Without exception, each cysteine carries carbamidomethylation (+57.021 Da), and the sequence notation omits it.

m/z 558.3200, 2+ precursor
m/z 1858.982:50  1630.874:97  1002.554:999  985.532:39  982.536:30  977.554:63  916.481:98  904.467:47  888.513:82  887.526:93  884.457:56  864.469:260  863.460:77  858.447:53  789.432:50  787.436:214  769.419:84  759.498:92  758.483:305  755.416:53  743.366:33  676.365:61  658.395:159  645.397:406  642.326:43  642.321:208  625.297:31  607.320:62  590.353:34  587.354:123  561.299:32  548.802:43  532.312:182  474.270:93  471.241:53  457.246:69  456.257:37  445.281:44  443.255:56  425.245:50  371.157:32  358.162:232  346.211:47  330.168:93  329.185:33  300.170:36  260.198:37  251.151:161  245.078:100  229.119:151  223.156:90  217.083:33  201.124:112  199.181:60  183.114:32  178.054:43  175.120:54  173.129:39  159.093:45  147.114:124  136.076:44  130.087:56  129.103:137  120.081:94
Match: IN[+0.9840]EILSNALK
Match confidence: confident
Modifications: deamidation on N2 | Elemental formula: C49H86N12O17 | Error: +1.8 ppm | Explained intensity: 49% | Bonds covered: 8 of 9 | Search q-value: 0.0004 | Protein: Heterogeneous nuclear ribonucleoprotein M (HNRNPM, P52272) | Protein's organism: Homo sapiens | Measured neutral mass: 1114.625 Da | Order not shown by the fragments: N7-A8
Peak assignments: {"y9": 1002.554, "y6": 645.397, "y7": 758.483, "b3": 358.162, "y5": 532.312, "b2": 229.119, "y1-H2O": 129.103, "y1": 147.114, "a2": 201.124, "int N[+0.9840]E": 245.078, "a3": 330.168, "y8": 887.526, "y1-NH3": 130.087, "int EILS": 443.255, "y4": 445.281, "y9-NH3": 985.532, "y2": 260.198, "int N[+0.9840]E-CO": 217.083}

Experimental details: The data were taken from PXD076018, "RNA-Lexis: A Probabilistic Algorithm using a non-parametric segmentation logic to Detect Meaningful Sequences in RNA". Sample origin: Homo sapiens. The protease used was trypsin. Which instrument? Orbitrap Exploris 480. Charge deconvolution was applied to those fragments whose charge was readable.